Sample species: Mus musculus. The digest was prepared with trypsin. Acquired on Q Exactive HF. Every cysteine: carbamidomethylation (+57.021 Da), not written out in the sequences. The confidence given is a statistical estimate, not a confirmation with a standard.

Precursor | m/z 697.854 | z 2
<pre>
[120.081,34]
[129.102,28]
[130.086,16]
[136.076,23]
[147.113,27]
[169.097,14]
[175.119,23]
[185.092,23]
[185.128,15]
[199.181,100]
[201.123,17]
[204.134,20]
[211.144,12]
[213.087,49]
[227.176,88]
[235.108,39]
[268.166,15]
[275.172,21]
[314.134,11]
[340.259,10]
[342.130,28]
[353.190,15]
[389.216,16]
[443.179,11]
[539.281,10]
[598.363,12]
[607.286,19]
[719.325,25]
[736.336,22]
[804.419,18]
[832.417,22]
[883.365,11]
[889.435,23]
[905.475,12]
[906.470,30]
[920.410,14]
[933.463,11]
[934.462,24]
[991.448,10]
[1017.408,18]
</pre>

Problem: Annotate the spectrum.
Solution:
147.113	y_1
204.134	y_2
275.172	y_3
389.216	y_4
607.286	y_6
736.336	y_7
883.365	y_8
227.176	b_2
340.259	b_3
129.102	y_1-H2O
130.086	y_1-NH3
920.410	y_9-CH4SO
991.448	y_10-CH4SO
199.181	a_2

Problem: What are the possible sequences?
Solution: LLLATM[Oxidation]ESMNAGK
Certainty: secure
Alternative assignments: none in contention

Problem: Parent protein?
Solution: Aldehyde dehydrogenase, cytosolic 1 (Aldh1a7, O35945), residues 101 to 113.

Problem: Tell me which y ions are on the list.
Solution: y1, y2, y3, y4, y6, y7 and y8.

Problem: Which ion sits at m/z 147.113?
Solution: m/z 147.113, ion y_1, the last residue (K), charge 1+.

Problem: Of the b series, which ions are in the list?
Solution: b2 and b3.